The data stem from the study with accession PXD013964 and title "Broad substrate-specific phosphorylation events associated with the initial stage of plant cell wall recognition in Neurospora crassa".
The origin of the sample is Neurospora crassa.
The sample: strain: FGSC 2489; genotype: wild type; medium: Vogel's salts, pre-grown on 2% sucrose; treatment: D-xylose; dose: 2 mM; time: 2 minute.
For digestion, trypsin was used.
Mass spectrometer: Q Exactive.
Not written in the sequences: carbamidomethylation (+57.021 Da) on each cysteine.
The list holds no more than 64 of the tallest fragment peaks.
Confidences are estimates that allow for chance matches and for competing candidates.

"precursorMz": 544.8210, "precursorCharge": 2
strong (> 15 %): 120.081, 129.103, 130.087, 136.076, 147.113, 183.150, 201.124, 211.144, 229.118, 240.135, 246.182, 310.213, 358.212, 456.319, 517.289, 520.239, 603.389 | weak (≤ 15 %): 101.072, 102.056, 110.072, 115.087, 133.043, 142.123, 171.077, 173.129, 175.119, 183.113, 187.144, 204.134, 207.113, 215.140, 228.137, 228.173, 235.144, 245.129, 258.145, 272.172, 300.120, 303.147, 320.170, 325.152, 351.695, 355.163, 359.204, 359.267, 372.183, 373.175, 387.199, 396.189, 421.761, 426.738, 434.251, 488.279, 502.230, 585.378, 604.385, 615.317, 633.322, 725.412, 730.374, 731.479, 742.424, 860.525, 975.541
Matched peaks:
immonium E	102.06
immonium F	120.08
y1-H2O	129.10
y1-NH3	130.09
y1	147.11
int PI-CO	183.15
a2	201.12
int PI	211.14
y2-H2O	228.17
b2	229.12
int EK-H2O	240.14
int FP	245.13
y2	246.18
int EK	258.15
int PIV	310.21
int DEK-H2O	355.16
int FPI	358.21
y3	359.27
int DEK	373.18
y7-H2O^2	421.76
y4	456.32
y8^2	488.28
int DEKF	520.24
y5	603.39
b5-H2O	615.32
b5	633.32
b6	730.37
y6	731.48
y7	860.53
y8	975.54
Potential peptides: {"IDEKFPIVK": "99%"}
Calculated mass: 1087.6277 Da | Cleavages seen: 8 of 8 | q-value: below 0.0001